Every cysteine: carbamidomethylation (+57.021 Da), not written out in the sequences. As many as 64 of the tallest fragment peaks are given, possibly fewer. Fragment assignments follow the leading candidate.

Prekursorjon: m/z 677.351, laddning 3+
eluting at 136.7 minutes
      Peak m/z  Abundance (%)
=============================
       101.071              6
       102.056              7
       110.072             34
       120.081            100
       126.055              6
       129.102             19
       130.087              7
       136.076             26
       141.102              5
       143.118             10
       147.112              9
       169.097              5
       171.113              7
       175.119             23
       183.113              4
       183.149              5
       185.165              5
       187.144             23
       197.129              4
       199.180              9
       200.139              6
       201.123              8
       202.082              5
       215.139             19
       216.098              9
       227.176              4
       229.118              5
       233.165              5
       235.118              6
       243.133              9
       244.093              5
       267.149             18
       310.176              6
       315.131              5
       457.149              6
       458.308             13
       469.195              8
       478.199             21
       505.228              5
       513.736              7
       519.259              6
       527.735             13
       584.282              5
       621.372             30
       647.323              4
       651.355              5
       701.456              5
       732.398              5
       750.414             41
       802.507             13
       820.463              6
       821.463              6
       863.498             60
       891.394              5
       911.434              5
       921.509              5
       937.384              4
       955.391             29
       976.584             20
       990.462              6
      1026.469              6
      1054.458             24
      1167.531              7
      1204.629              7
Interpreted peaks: 102.056 [immonium E], 110.072 [immonium H], 136.076 [immonium Y], 143.118 [GL-CO internal], 171.113 [GL internal], 175.119 [y1], 183.113 [LS-H2O internal], 199.180 [II-CO internal], 201.123 [LS internal], 202.082 [SN internal], 215.139 [IE-CO internal], 227.176 [II internal], 235.118 [HP internal], 243.133 [IE internal], 457.149 [b4], 458.308 [y4], 469.195 [b9-H2O++], 478.199 [b9++], 527.735 [b10++], 584.282 [b11++], 621.372 [y5], 732.398 [y6-H2O], 750.414 [y6], 863.498 [y7], 891.394 [b9-CH4SO], 937.384 [b9-H2O], 955.391 [b9], 976.584 [y8], 990.462 [b10-CH4SO], 1026.469 [a10], 1054.458 [b10]
Best match: M(ox)DGHPLSSNVIIEYGLLR
Confidence: good
Close rivals: nothing close
Molecular formula: C89H144N24O28S | Monoisotopic mass: 2029.0303 Da | Intensity explained: 58% | Bonds covered: 8 of 17 | Stretches of unproven order: M1-H4, P5-N9, G15-L17

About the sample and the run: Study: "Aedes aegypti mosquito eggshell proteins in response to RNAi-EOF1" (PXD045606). organism=Aedes aegypti aegypti. Aedes aegypti females were injected with dsRNA against eggshell organizing factor 1 (EOF1) or a firefly luciferase control, then blood fed. Eggshells from mature follicles were isolated and their proteins compared by proteomics to find proteins changed by EOF1 knockdown. Recorded for this sample: material: eggshell from mature ovarian follicles; extract: 6 M guanidine hydrochloride extraction, gel band; time: 4 days after blood meal. Peptides were generated by digestion with trypsin. Data were collected on Q Exactive Plus.